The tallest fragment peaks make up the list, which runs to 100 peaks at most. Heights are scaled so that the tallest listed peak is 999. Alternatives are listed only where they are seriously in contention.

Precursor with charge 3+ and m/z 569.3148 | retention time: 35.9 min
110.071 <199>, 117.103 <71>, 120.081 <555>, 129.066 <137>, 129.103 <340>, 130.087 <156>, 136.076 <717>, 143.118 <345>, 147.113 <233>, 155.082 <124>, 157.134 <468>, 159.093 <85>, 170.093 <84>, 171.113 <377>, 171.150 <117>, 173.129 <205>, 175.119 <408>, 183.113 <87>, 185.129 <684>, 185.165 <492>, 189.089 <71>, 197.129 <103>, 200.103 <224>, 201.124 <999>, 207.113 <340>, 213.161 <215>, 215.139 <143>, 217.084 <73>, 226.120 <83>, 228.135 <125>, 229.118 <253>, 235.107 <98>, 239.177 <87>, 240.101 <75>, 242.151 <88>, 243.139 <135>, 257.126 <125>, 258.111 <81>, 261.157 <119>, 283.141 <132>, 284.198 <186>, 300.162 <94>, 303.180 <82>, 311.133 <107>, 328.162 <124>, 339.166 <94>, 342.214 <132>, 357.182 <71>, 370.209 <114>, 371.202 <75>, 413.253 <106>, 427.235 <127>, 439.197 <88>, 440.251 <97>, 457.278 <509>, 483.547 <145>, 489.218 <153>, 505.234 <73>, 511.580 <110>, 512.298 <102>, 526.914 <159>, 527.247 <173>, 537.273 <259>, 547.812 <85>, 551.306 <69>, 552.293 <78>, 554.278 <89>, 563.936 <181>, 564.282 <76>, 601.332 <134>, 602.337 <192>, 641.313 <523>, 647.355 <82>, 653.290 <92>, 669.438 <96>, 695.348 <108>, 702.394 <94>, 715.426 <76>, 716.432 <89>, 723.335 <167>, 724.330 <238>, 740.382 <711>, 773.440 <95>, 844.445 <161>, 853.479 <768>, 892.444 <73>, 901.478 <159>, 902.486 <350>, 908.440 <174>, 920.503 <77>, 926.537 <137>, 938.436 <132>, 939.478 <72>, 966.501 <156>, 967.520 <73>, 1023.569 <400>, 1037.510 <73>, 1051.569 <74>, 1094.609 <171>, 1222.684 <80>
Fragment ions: 175.119 = y1+ +R | 303.180 = y3+ +GA | 554.278 = y5+ +NH | 641.313 = y6+ +S | 427.235 = y8++ +IV | 1023.569 = y10+ +GI | 512.298 = y10++ | 1094.609 = y11+ +A | 547.812 = y11++ | 1222.684 = y13+ +GA | 647.355 = y14++ +A | 185.129 = b2+ +IA | 284.198 = b3+ +V | 740.382 = b9+ | 853.479 = b10+ +I | 702.394 = b15++ | 157.134 = a2+ | 200.103 = int AGA | 242.151 = int AGI | 257.126 = int GAAG | 258.111 = int Q[+0.9840]AG | 110.071 = immonium H
Peptide: IAVQ[+0.9840]AGAAGIIVSNHGAR
How sure: 0.40
Other possibilities: LAVQ[+0.9840]AGAAGIIVSNHGAR 0.40; IAVQAGAAGIIVSNHGAR isolated at M+1 0.15

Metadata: The proteins underwent trypsin digestion. Fragmentation was done with HCD.